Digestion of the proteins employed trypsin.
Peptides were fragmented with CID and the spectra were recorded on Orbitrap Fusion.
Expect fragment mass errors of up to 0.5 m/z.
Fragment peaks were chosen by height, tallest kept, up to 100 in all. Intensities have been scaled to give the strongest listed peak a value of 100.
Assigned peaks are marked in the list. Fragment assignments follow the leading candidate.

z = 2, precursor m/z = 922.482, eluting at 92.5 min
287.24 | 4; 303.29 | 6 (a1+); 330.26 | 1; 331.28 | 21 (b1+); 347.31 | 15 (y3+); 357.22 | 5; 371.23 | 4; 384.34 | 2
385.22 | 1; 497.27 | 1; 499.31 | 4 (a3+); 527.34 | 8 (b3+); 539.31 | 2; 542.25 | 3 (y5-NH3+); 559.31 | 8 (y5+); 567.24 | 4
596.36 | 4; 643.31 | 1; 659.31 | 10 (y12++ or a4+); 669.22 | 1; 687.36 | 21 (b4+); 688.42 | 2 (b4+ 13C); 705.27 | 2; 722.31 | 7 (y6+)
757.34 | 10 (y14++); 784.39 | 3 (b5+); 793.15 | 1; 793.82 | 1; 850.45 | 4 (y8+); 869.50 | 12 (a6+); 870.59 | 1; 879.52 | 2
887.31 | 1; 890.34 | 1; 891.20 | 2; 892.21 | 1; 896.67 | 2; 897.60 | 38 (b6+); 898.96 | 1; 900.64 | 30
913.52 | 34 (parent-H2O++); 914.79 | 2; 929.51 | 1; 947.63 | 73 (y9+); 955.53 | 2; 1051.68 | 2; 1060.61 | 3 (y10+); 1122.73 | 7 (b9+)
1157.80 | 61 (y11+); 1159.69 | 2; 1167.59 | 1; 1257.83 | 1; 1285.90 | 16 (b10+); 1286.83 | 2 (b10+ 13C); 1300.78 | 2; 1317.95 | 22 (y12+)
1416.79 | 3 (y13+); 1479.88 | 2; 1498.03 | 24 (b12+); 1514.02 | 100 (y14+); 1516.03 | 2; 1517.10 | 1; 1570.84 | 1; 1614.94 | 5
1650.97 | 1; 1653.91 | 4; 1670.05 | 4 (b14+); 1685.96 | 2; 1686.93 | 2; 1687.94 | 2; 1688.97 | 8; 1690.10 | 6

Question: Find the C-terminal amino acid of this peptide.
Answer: Arginine [R].

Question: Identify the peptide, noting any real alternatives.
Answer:
1) [TMT6plex]-TPVC[Carbamidomethyl]PIPGAYPDTAR [0.99]

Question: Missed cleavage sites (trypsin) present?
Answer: No missed sites.

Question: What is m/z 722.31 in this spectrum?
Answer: The m/z 722.31 peak is y6+, meaning the last 6 residues (YPDTAR), charge 1+.

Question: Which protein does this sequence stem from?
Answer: HECT E3 ubiquitin ligase (PAPYR_11101, A0ABQ8U8Q8), residues 193 to 207; number of other genes with the same peptide: 1.

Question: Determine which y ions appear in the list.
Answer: y3, y5, y6, y8, y9, y10, y11, y12, y13 and y14.